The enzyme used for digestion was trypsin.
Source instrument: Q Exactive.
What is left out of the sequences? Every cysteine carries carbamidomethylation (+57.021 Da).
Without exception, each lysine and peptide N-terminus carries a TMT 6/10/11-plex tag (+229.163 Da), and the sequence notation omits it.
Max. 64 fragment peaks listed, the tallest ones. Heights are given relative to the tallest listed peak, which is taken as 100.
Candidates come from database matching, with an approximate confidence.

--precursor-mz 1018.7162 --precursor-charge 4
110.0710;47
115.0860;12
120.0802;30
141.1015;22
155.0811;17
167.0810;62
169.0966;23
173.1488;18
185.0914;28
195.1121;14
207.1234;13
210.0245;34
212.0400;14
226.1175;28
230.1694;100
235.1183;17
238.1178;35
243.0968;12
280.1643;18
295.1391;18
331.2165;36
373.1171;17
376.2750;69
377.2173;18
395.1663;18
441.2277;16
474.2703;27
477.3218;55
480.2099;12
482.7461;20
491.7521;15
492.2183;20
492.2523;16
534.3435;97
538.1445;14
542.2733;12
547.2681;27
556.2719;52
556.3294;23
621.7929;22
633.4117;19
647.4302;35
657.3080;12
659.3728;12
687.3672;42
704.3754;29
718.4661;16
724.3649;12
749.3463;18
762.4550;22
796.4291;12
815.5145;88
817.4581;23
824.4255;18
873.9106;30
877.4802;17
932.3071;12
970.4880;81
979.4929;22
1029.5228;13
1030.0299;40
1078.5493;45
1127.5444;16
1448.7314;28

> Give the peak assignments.
376.2750: y_1 +K; 477.3218: y_2 +T; 633.4117: y_4 +GV; 762.4550: y_5 +E; 877.4802: y_6 +D; 724.3649: y_11++; 331.2165: b_1 +T; 556.3294: b_3 +PQ; 687.3672: b_4 +M; 824.4255: b_5 +H; 441.2277: b_6++ +G; 491.7521: b_7++ +T; 556.2719: b_8++ +E; 621.7929: b_9++ +M; 657.3080: b_10++ +A; 1029.5228: y_17-H3PO4++; 482.7461: b_7-H2O++; 547.2681: b_8-H2O++; 659.3728: a_4; 796.4291: a_5; 373.1171: int PCD; 110.0710: Imm-H; 230.1694: tag ion; 492.2523: b_7++ iso1

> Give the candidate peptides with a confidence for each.
TPQMHGTEMANS(+79.97)PQPPPLS(+79.97)PHPCDVVDEGVTK (98%)

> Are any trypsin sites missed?
No site was missed.

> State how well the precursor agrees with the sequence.
Error -0.7 ppm vs. calculated m/z 1018.7169.

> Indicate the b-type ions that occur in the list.
b1, b3, b4, b5, b6, b7, b8, b9 and b10.

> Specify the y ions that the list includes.
y1, y2, y4, y5, y6 and y11.